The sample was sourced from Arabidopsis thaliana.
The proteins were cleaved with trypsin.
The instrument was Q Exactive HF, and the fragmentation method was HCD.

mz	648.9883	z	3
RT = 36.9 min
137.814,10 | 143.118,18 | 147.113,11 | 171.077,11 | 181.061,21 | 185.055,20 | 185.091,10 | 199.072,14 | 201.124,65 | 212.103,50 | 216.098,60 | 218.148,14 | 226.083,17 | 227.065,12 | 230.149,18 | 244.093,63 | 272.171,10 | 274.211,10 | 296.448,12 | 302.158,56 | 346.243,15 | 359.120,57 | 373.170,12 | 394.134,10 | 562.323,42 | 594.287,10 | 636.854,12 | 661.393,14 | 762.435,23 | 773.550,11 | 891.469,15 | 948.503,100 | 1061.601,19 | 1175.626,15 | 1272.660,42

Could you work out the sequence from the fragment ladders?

Precursor record: m/z 648.9883 | charge 3+ | neutral mass 1943.943 Da.

The y ions, taken from the C-terminus, build up from water plus a proton (19.018):
y1 147.113: +128.095 = K
y2 218.148: +71.035 = A
y3 346.243: +128.095 = K
y5 562.323: +216.080 = a gap that may be C + L/I, or D + T, or E + S (this step gives no order)
y6 661.393: +99.070 = V
y7 762.435: +101.042 = T
y8 891.469: +129.034 = E
y9 948.503: +57.034 = G
y10 1061.601: +113.098 = L/I
y11 1175.626: +114.025 = N
y12 1272.660: +97.034 = P
Last y -> MH+ (whole peptide): 672.29 = a gap of unknown composition

b ladder as read from the N-terminus, with a proton (1.007) as the base:
b2 244.093: +243.086 = a gap that may be D + Q, or E + N, or G + W (this step gives no order)
b3 359.120: +115.027 = D

From b 359.120, y 1272.660 and the neutral mass: 314.18 = a gap that may be K + W (this step gives no order)

The steps fix [gap 243.086]D[gap 314.18]PNLGETV[gap 216.080]KAK, where a mass stands for residues that they leave open. Read L as L or I.

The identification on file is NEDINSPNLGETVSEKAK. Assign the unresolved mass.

NE weighs 243.086, for the gap of 243.086.
INS weighs 314.159, for the gap of 314.18.
SE weighs 216.075, for the gap of 216.080.
Calculated mass 1943.944 Da; observed 1943.943 Da.

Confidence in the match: confident, 99%
Interpreted peaks: 147.113 is y1+ | 185.091 is internal-SP | 201.124 is y2-NH3+ | 212.103 is internal-PN | 216.098 is a2+ | 218.148 is y2+ | 226.083 is b2-H2O+ | 227.065 is b2-NH3+ | 244.093 is b2+ | 346.243 is y3+ | 359.120 is b3+ | 562.323 is y5+ | 636.854 is y12++ | 661.393 is y6+ | 762.435 is y7+ | 891.469 is y8+ | 948.503 is y9+ | 1061.601 is y10+ | 1175.626 is y11+ | 1272.660 is y12+